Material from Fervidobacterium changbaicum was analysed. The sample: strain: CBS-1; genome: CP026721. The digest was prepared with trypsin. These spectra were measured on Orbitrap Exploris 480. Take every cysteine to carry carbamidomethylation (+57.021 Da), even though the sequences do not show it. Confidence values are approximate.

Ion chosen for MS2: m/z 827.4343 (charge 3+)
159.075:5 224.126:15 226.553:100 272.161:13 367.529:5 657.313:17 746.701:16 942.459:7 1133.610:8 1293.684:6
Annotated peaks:
- b2, 159.075
- b3, 272.161
- y17++, 942.459
- y10, 1133.610
- y11, 1293.684
Top candidate: SALIVIGTDM(ox)GLCGSFPTEIVKR (uncertain)
Measured neutral mass: 2479.281 Da